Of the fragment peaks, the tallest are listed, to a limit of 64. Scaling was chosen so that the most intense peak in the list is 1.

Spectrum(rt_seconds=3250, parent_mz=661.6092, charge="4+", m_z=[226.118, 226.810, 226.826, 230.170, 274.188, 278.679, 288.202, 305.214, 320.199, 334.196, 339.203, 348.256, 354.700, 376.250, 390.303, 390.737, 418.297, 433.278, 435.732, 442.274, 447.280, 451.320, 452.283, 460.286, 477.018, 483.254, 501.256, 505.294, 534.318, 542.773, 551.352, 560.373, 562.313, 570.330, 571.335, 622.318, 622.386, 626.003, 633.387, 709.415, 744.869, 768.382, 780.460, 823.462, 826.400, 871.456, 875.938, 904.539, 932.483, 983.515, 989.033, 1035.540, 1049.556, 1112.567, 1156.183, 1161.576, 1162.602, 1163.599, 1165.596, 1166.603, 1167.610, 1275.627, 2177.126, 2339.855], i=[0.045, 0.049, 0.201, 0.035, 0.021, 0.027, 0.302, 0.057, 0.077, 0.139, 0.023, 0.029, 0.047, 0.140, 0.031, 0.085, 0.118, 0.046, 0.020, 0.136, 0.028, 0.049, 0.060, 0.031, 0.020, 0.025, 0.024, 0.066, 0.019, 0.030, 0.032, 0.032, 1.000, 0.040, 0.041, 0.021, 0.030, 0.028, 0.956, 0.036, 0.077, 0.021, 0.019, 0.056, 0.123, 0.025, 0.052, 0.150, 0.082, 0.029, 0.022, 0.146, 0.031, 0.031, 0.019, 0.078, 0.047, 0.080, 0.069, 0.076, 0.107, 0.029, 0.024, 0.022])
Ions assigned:
- 288.202: y2 +IR
- 460.286: y4 +AT
- 744.869: y13++
- 826.400: y14++ +Y
- 875.938: y15++ +V
- 932.483: y16++ +L
- 989.033: y17++ +I
- 442.274: b1 +[TMTpro]-H
- 334.196: b3++ +PQ
- 780.460: b4 +I
- 390.737: b4++
- 447.280: b5++ +L
- 305.214: tag ion
Peptide call: [TMTpro]-HPQILVYTSQTNERPDATIR (0.90)
Mods: a TMTpro tag on the N-terminus; Formula: C109[13C]7H188N32[15N]2O36; Monoisotopic mass: 2642.4101 Da; Precursor error: -0.9 ppm; Share of listed intensity explained: 21%; Bond coverage: 8 of 19; Source protein: Transcriptional regulator, LysR family (yfeR, Q6MHM5); Species: Bdellovibrio bacteriovorus; Residues whose order the peaks leave open: P2-Q3, T8-D16, A17-T18, I19-R20
Another precursor seems to contribute: [TMTpro]-FVASNPDIR (2+), giving b2 551.352, b3 622.386, b4 709.415, b5 823.462, y8 871.456, b7 1035.540

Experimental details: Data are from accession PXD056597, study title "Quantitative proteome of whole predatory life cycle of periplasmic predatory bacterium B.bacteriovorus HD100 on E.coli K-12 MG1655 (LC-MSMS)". The analysed material came from Bdellovibrio bacteriovorus HD100. The sample: strain: HD100 and K-12 MG1655; material: cell pellet; genotype: wild type; medium: Ca/HEPES buffer. Enzymatic digestion was performed using trypsin. Instrument = Orbitrap Fusion Lumos.